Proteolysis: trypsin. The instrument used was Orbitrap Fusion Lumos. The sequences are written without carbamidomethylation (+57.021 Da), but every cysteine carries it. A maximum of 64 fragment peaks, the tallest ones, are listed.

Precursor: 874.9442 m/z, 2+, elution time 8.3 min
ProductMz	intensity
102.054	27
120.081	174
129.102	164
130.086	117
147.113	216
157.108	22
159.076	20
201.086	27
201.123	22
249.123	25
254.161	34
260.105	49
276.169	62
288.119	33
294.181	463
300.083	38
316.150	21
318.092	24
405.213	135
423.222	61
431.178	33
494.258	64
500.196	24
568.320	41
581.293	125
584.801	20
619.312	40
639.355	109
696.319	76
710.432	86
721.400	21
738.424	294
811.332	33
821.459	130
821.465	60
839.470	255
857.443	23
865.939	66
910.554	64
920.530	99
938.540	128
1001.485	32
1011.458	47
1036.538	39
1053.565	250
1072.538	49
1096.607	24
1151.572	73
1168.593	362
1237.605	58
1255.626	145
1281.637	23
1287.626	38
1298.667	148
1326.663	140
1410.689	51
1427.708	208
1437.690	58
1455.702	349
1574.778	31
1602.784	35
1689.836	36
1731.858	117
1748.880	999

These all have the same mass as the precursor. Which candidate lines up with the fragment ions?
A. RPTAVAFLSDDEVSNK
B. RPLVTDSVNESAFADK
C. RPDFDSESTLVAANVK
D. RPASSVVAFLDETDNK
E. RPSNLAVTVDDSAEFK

E, i.e. RPSNLAVTVDDSAEFK. How many b and y ions match? 3 for A, 3 for B, 3 for C, 4 for D and 20 for E.

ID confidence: very high
Peak labels:
102.054  Imm-E
120.081  Imm-F
129.102  y1-H2O
130.086  y1-NH3
147.113  y1
159.076  internal-SA
201.086  internal-AE
201.123  internal-VT
254.161  b2
276.169  y2-H2O
288.119  internal-SAE
294.181  y2
300.083  internal-DDS-H2O
316.150  internal-TVD
318.092  internal-DDS
405.213  y3-H2O
423.222  y3
431.178  internal-TVDD
494.258  y4
568.320  b5
581.293  y5
584.801  b11^2
619.312  b12-H2O^2
639.355  b6
696.319  y6
710.432  a7
721.400  b7-NH3
738.424  b7
821.465  b8-H2O
839.470  b8
865.939  parent-H2O^2
920.530  b9-H2O
938.540  b9
1011.458  y9
1036.538  b10-NH3
1053.565  b10
1151.572  b11-NH3
1168.593  b11
1237.605  b12-H2O
1255.626  b12
1298.667  a13
1326.663  b13
1427.708  a14
1437.690  b14-H2O
1455.702  b14
1574.778  y15-H2O
1602.784  b15
1748.880  parent